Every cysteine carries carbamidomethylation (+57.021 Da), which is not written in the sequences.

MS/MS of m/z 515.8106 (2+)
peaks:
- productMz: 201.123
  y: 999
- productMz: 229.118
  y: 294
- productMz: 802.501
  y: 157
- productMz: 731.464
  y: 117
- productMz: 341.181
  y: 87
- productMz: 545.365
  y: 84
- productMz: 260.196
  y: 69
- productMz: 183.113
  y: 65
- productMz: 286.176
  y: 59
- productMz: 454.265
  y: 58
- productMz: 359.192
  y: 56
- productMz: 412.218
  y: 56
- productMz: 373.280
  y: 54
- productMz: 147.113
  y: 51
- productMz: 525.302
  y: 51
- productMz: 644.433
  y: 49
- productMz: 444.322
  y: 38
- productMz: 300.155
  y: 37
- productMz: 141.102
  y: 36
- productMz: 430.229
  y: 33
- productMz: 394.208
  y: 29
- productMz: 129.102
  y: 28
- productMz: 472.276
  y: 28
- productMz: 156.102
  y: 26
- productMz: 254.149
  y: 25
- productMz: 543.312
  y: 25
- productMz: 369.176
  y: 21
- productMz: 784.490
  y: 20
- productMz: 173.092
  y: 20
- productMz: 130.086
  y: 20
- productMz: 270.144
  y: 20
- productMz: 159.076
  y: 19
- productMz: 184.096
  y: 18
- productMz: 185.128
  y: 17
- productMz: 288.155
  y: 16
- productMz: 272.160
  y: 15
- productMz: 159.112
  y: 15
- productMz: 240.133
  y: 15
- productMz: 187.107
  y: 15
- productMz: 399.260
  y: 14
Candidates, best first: {"DLASVTALLK": "very high, 99%"}
Modifications: none; Calculated mass: 1029.6070 Da; Mass error: -0.4 ppm; Matched intensity: 79%; Backbone bonds with an ion: 7 of 9; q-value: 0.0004
Annotation:
129.102	y(1)-H2O
130.086	y(1)-NH3
147.113	y(1)
159.076	int. AS
159.112	int. SV-CO
173.092	int. TA
185.128	int. LA
187.107	int. SV
201.123	a(2)
229.118	b(2)
260.196	y(2)
270.144	int. SVT-H2O
272.160	a(3)
286.176	int. TAL
288.155	int. SVT
300.155	b(3)
359.192	int. ASVT
369.176	b(4)-H2O
373.280	y(3)
399.260	int. TALL
545.365	y(5)
644.433	y(6)
731.464	y(7)
784.490	y(8)-H2O
802.501	y(8)

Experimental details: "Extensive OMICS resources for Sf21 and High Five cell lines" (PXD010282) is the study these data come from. The study's record names Spodoptera frugiperda and Trichoplusia ni. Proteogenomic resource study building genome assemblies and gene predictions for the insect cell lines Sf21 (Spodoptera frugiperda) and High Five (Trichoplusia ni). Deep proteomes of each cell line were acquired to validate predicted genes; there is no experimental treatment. The digesting enzyme was trypsin. Fragment peaks have been charge-reduced to 1+ wherever their charge could be determined.